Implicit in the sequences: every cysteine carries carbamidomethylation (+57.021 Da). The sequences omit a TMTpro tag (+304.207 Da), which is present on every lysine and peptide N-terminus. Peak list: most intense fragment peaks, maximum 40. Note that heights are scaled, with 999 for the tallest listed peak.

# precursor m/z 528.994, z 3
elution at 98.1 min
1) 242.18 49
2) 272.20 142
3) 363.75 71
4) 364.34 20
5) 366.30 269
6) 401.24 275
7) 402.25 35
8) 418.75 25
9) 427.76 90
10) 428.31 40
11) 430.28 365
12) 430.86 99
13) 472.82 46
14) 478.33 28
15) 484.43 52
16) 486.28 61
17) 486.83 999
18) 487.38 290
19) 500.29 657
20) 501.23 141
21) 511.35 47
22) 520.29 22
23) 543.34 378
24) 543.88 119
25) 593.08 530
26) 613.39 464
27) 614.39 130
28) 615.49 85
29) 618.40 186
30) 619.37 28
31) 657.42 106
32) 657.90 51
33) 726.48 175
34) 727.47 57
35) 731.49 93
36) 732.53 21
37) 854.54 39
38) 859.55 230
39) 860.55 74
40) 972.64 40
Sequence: EALLQILVEPR (confident)
PTMs: only the fixed ones; Formula: C66[13C]7H126N16[15N]2O20; Calculated mass: 1583.9571 Da; Share of listed intensity explained: 86%; Protein match: ATP-dependent Clp protease ATP-binding subunit ClpX (clpX, A0A291Q880); Protein positions: 321-331; Precursor neutral mass: 1583.960 Da; Order taken from the database: E1-L3, P10-R11
Assignments:
486.83  b6^2
500.29  y4
593.08  b8^2
613.39  y5
543.34  b7^2
430.28  b5^2
401.24  y3
366.30  b4^2
859.55  b5
618.40  b3
726.48  y6
272.20  y2
501.23  y4 M+1
614.39  y5 M+1
657.42  b9^2
731.49  b4
427.76  y7^2
860.55  b5 M+1
363.75  y6^2
727.47  y6 M+1
484.43  y8^2
972.64  b6
854.54  y7
402.25  y3 M+1
619.37  b3 M+1
418.75  y7-18^2
732.53  b4 M+1

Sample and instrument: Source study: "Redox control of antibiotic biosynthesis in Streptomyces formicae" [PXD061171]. The sample is from Streptomyces formicae. The sample: material: whole-cell biomass; medium: SFM agar; time: 5 days growth. The protease used was trypsin. Data were collected with CID fragmentation on Orbitrap Eclipse. Low-resolution MS/MS; allow 0.5 m/z on fragment masses.